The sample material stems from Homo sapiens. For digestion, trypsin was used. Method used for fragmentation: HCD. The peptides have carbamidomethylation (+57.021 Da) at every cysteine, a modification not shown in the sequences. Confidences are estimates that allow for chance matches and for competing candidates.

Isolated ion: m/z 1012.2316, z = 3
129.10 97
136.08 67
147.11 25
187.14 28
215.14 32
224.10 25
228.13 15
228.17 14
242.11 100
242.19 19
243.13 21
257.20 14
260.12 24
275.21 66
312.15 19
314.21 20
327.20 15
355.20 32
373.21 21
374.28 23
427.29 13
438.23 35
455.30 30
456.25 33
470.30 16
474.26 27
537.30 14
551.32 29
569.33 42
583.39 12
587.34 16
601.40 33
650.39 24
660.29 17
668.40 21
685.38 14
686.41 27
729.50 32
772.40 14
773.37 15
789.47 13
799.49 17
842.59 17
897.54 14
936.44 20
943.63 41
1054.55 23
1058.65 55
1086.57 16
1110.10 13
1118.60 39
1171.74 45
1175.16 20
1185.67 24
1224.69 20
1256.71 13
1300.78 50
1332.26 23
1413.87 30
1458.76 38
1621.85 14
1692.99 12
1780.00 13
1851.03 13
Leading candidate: GTTITLVLKEEASDYLELDTIKNLVKK
Reliability: 99%
Molecular formula: C136H232N32O45; Monoisotopic mass: 3033.6849 Da; Error: -3.9 ppm; Matched intensity: 79%; Protein's organism: Homo sapiens; Observed mass: 3033.673 Da
Interpreted peaks: 129.10 [y1-18], 136.08 [imm(Y)], 147.11 [y1], 187.14 [int TI-28], 215.14 [int TI], 228.13 [int NL], 228.17 [int VK], 242.11 [b3-18], 242.19 [int LK], 243.13 [int LE], 257.20 [y2-18], 260.12 [b3], 275.21 [y2], 314.21 [int TLV], 327.20 [int NLV], 355.20 [b4-18], 373.21 [b4], 374.28 [y3], 427.29 [int ITLV], 455.30 [b9-18^2+], 456.25 [b5-18], 470.30 [int VLKE], 474.26 [b5], 569.33 [b6-18], 587.34 [b6], 601.40 [y5], 668.40 [b7-18], 686.41 [b7], 729.50 [y6], 799.49 [b8], 842.59 [y7], 943.63 [y8], 1054.55 [y18^2+], 1058.65 [y9], 1110.10 [y19-17^2+], 1118.60 [y19^2+], 1171.74 [y10], 1175.16 [y20^2+], 1185.67 [b11], 1224.69 [y21^2+], 1256.71 [b12], 1300.78 [y11], 1413.87 [y12], 1458.76 [b14]